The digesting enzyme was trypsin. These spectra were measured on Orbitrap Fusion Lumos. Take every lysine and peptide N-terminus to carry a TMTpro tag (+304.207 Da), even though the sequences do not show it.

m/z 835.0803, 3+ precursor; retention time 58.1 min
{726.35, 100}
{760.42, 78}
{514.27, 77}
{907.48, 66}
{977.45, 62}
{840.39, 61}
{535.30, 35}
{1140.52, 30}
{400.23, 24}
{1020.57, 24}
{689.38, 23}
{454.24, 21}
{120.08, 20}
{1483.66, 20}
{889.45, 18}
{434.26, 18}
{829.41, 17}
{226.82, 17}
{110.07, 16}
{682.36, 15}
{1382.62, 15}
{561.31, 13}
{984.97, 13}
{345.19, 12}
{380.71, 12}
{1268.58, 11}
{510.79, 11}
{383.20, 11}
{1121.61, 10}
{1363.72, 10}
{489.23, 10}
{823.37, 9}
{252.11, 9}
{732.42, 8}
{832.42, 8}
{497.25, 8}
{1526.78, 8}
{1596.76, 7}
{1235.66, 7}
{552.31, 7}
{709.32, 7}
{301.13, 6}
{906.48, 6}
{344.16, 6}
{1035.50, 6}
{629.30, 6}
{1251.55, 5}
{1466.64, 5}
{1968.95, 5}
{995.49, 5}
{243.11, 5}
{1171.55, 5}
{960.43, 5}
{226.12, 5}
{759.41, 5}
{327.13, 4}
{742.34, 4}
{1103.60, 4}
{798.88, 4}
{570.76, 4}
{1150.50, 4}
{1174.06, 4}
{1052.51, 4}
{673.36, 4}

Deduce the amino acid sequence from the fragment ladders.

The precursor is at m/z 835.0803, its charge is 3+, and its neutral mass is 2502.219 Da.

In the y series, reading runs from the C-terminus and begins at water plus a proton (19.018):
y ion 400.23: +381.21 = a gap of unknown composition
y ion 514.27: +114.04 = N
y ion 629.30: +115.03 = D
y ion 726.35: +97.05 = P
y ion 840.39: +114.04 = N
y ion 977.45: +137.06 = H
y ion 1140.52: +163.07 = Y
y ion 1268.58: +128.06 = Q
y ion 1382.62: +114.04 = N
y ion 1483.66: +101.04 = T
y ion 1596.76: +113.10 = L/I
Whole peptide (MH+) minus the last y ion: 906.47 = a gap of unknown composition

b series, N-terminal residue first, counted from a proton (1.007):
b1 434.26: +433.25 = E with the terminal +304.21
b2 535.30: +101.04 = T
b4 689.38: +154.08 = a mass that would fit G + P
b5 760.42: +71.04 = A
b6 907.48: +147.06 = F
b7 1020.57: +113.09 = L/I
b8 1121.61: +101.04 = T
b9 1235.66: +114.05 = N
b10 1363.72: +128.06 = Q
b11 1526.78: +163.06 = Y

That gives ET(154.08 Da)AFLTNQYHNPDN(381.21 Da); these steps do not settle the rest. Any L could be I.

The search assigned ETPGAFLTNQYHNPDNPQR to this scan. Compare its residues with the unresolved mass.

PG weighs 154.074, for the gap of 154.08.
PQR weighs 381.212, for the gap of 381.21.
Calculated mass 2502.221 Da; observed 2502.219 Da.

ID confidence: 0.99
Identified fragments:
726.35: y6
760.42: b5
514.27: y4
907.48: b6
977.45: y8
840.39: y7
535.30: b2
1140.52: y9
400.23: y3
1020.57: b7
689.38: b4
120.08: F immonium
1483.66: y12
889.45: b13++
434.26: b1
829.41: precursor-NH3+++
110.07: H immonium
1382.62: y11
984.97: y17++
1268.58: y10
383.20: y3-NH3
1121.61: b8
1363.72: b10
489.23: y8++
823.37: y7-NH3
252.11: HN internal
732.42: a5
832.42: b12++
497.25: y4-NH3
1526.78: b11
1596.76: y13
1235.66: b9
709.32: y6-NH3
301.13: YH internal
344.16: TNQ internal
1035.50: y18++
629.30: y5
1251.55: y10-NH3
1466.64: y12-NH3
995.49: b15++
243.11: NQ internal
960.43: y8-NH3
226.12: PQ internal
327.13: NPD internal
742.34: y12++
1103.60: b8-H2O
798.88: y13++
570.76: y9++
1052.51: b16++